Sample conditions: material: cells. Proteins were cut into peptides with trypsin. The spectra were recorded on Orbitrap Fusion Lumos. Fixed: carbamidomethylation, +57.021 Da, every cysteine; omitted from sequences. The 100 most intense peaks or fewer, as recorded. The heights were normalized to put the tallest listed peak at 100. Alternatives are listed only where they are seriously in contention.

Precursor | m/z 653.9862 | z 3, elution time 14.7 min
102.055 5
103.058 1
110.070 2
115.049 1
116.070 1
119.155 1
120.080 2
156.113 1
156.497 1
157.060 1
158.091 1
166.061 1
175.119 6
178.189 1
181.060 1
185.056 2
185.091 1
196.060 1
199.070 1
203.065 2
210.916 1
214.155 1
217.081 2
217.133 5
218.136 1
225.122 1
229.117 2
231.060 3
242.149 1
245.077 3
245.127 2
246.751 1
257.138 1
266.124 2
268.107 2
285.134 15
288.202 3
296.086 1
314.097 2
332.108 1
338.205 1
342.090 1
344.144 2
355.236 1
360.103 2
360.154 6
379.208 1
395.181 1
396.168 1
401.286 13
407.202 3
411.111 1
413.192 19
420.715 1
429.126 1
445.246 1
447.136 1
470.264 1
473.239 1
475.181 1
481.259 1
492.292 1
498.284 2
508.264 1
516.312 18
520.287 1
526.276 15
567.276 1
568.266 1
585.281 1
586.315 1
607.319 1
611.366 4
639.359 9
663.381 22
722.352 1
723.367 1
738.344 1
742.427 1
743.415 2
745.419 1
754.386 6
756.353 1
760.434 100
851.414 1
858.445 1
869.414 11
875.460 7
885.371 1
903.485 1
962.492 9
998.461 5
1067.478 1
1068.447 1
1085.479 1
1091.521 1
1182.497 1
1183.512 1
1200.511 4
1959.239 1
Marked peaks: 175.119 -> y1 +R; 288.202 -> y2 +L; 401.286 -> y3 +I; 516.312 -> y4 +D; 663.381 -> y5 +F; 760.434 -> y6 +P; 875.460 -> y7 +D; 962.492 -> y8 +S; 285.134 -> b2 +FH; 413.192 -> b3 +Q; 526.276 -> b4 +L; 639.359 -> b5 +L; 754.386 -> b6 +D; 869.414 -> b7 +D; 998.461 -> b8 +E; 1085.479 -> b9 +S; 1200.511 -> b10 +D; 158.091 -> y1-NH3; 742.427 -> y6-H2O; 473.239 -> y8-NH3(2+); 395.181 -> b3-H2O; 396.168 -> b3-NH3; 508.264 -> b4-H2O; 1067.478 -> b9-H2O; 1182.497 -> b10-H2O; 257.138 -> a2; 498.284 -> a4; 611.366 -> a5; 185.056 -> internal-SD-H2O; 199.070 -> internal-ES-H2O; 203.065 -> internal-SD; 214.155 -> internal-QL-CO; 217.081 -> internal-ES; 217.133 -> internal-PF-CO; 229.117 -> internal-LD; 231.060 -> internal-DD; 242.149 -> internal-QL; 245.077 -> internal-DE; 245.127 -> internal-PF; 266.124 -> internal-HQ; 314.097 -> internal-DES-H2O; 332.108 -> internal-DES; 342.090 -> internal-DDE-H2O; 344.144 -> internal-LDD; 355.236 -> internal-QLL; 360.103 -> internal-DDE; 360.154 -> internal-DPF; 379.208 -> internal-HQL; 447.136 -> internal-DDES; 470.264 -> internal-QLLD; 475.181 -> internal-DPFD; 492.292 -> internal-HQLL; 102.055 -> E immonium; 110.070 -> H immonium; 120.080 -> F immonium; 103.058 -> E immonium isotope; 218.136 -> internal-PF-CO isotope
Putative peptide: FHQLLDDESDPFDILR
Match probability: 99%
Other possibilities: none
PTMs: none; Elemental formula: C88H130N22O29; Intensity explained: 90%; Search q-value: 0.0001; Observed mass: 1958.937 Da; Order not shown by the fragments: F1-H2